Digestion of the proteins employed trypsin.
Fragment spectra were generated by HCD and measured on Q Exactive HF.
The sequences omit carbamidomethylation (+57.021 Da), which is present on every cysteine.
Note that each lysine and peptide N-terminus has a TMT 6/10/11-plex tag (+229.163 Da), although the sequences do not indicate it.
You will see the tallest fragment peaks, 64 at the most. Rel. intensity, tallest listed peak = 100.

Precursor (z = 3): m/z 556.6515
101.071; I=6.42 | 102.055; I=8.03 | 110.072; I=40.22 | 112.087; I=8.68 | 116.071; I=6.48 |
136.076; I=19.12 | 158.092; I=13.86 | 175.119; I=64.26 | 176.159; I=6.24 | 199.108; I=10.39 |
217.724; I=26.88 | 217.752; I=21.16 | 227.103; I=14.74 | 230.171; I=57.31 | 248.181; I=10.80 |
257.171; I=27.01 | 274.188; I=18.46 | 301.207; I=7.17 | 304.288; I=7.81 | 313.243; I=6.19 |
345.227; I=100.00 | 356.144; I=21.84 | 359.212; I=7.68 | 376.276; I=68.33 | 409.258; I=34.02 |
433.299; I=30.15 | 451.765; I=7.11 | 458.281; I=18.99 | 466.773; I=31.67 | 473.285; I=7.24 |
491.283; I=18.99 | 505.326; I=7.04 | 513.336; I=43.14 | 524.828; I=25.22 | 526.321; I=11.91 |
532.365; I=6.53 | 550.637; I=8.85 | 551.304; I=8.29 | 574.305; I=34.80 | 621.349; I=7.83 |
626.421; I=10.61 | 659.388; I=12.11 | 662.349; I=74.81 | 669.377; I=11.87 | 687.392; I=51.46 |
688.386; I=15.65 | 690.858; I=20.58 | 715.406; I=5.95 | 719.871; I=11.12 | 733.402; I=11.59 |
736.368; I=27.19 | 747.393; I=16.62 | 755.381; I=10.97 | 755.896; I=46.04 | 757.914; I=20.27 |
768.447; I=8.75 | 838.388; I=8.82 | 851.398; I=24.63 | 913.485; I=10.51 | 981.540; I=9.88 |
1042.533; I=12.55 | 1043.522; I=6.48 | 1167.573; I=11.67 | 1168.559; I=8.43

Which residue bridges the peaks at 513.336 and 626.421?
Delta = 113.085; match: leucine or isoleucine (L/I) (residue mass 113.084).

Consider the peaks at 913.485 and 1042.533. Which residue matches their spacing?
The difference is 129.048, which corresponds to glutamate (E), residue mass 129.043.

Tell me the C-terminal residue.
Lysine (K).

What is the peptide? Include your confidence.
EAGSIPEELHK
Assignment confidence: 99%

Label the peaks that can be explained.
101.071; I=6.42 [?] | 102.055; I=8.03 [imm(E)] | 110.072; I=40.22 [imm(H)] | 112.087; I=8.68 [?] | 116.071; I=6.48 [?] |
136.076; I=19.12 [?] | 158.092; I=13.86 [?] | 175.119; I=64.26 [?] | 176.159; I=6.24 [?] | 199.108; I=10.39 [?] |
217.724; I=26.88 [?] | 217.752; I=21.16 [?] | 227.103; I=14.74 [?] | 230.171; I=57.31 [cleaved tag] | 248.181; I=10.80 [?] |
257.171; I=27.01 [y2++] | 274.188; I=18.46 [?] | 301.207; I=7.17 [?] | 304.288; I=7.81 [?] | 313.243; I=6.19 [?] |
345.227; I=100.00 [?] | 356.144; I=21.84 [int(PEE)] | 359.212; I=7.68 [b1] | 376.276; I=68.33 [y1] | 409.258; I=34.02 [?] |
433.299; I=30.15 [?] | 451.765; I=7.11 [?] | 458.281; I=18.99 [?] | 466.773; I=31.67 [?] | 473.285; I=7.24 [?] |
491.283; I=18.99 [y6++] | 505.326; I=7.04 [?] | 513.336; I=43.14 [y2] | 524.828; I=25.22 [?] | 526.321; I=11.91 [?] |
532.365; I=6.53 [?] | 550.637; I=8.85 [?] | 551.304; I=8.29 [?] | 574.305; I=34.80 [b4] | 621.349; I=7.83 [?] |
626.421; I=10.61 [y3] | 659.388; I=12.11 [?] | 662.349; I=74.81 [?] | 669.377; I=11.87 [b5-H2O] | 687.392; I=51.46 [b5] |
688.386; I=15.65 [?] | 690.858; I=20.58 [?] | 715.406; I=5.95 [?] | 719.871; I=11.12 [?] | 733.402; I=11.59 [?] |
736.368; I=27.19 [?] | 747.393; I=16.62 [?] | 755.381; I=10.97 [?] | 755.896; I=46.04 [?] | 757.914; I=20.27 [?] |
768.447; I=8.75 [?] | 838.388; I=8.82 [?] | 851.398; I=24.63 [?] | 913.485; I=10.51 [b7] | 981.540; I=9.88 [?] |
1042.533; I=12.55 [b8] | 1043.522; I=6.48 [?] | 1167.573; I=11.67 [?] | 1168.559; I=8.43 [?]

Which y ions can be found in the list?
y1, y2, y3 and y6.